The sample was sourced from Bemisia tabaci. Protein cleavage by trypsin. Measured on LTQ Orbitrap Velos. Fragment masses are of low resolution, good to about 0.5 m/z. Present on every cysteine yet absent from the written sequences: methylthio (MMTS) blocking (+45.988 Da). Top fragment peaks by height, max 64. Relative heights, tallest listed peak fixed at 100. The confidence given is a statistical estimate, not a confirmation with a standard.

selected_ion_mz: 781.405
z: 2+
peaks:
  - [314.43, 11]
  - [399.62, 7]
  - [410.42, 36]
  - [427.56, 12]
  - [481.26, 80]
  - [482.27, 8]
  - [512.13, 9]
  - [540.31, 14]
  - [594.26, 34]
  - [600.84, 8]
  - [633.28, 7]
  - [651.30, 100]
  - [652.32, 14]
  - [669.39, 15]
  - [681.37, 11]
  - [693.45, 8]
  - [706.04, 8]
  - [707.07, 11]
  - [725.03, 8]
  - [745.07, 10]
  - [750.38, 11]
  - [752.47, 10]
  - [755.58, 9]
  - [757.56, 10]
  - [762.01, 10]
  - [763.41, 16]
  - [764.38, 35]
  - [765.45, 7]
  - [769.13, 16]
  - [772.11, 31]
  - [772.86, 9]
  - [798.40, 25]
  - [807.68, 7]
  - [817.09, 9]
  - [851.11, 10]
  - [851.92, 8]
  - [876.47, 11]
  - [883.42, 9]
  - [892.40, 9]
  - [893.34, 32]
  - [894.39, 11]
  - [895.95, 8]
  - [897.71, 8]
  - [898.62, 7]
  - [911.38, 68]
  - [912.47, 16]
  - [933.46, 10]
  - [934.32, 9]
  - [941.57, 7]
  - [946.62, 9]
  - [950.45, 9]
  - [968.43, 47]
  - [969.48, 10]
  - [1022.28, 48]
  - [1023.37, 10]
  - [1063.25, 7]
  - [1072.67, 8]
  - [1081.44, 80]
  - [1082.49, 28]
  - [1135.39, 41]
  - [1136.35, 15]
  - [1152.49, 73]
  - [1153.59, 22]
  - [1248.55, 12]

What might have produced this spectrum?
* AELILEEIGIACNK, very strong, 99%

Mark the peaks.
410.42 = y3, 481.26 = y4, 594.26 = y5, 651.30 = y6, 764.38 = y7, 893.34 = y8, 1022.28 = y9, 1135.39 = y10, 1248.55 = y11, 681.37 = y12^2, 540.31 = b5, 669.39 = b6, 798.40 = b7, 911.38 = b8, 968.43 = b9, 1081.44 = b10, 1152.49 = b11, 633.28 = y6-H2O, 950.45 = b9-H2O, 772.11 = precursor-H2O^2, 482.27 = y4 M+1, 652.32 = y6 M+1, 765.45 = y7 M+1, 894.39 = y8 M+1, 912.47 = b8 M+1, 969.48 = b9 M+1, 1023.37 = y9 M+1, 1082.49 = b10 M+1, 1136.35 = y10 M+1, 1153.59 = b11 M+1

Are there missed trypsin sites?
No missed sites.

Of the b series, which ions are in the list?
b5, b6, b7, b8, b9, b10 and b11.

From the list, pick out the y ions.
y3, y4, y5, y6, y7, y8, y9, y10, y11 and y12.

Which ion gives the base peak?
Ion: y6. m/z: 651.30. Corresponds to the last 6 residues (GIACNK), charge 1+.